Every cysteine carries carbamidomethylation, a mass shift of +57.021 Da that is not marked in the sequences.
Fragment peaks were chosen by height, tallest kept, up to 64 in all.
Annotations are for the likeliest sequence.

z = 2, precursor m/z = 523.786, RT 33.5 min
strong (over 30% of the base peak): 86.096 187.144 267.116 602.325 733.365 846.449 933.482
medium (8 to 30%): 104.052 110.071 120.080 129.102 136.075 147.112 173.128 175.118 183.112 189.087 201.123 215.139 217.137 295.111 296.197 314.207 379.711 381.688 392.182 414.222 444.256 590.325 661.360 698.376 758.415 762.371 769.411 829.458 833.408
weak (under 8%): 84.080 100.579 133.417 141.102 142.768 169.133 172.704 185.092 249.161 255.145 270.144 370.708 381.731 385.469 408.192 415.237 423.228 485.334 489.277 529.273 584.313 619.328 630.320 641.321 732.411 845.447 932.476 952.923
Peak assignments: 175.118 is y(1) +R | 444.256 is y(4) +TAP | 602.325 is y(6) +GT | 733.365 is y(7) +M | 846.449 is y(8) +L | 933.482 is y(9) +S | 201.123 is b(2) +IS | 314.207 is b(3) +L | 255.145 is y(2)-NH3 | 584.313 is y(6)-H2O | 183.112 is b(2)-H2O | 296.197 is b(3)-H2O | 173.128 is a(2) | 270.144 is internal TAP | 86.096 is imm. L/I | 104.052 is imm. M
Candidate sequences:
1. ISLMGTTAPR (confidence 0.99)
Elemental formula: C44H79N13O14S
Calculated mass: 1045.5590 Da
Intensity explained: 43%
Bond coverage: 6 of 9
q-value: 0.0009
Probably co-isolated: LSSPATLNSR (2+), giving 489.277 is y(4) | 590.325 is y(5) | 661.360 is y(6) | 758.415 is y(7) | 845.447 is y(8) | 932.476 is y(9)

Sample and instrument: The sample was prepared from Prevotella intermedia ATCC 25611 = DSM 20706. The sample: strain: ATCC 25611. Protein digestion was performed with trypsin. MS used: Orbitrap Fusion Lumos.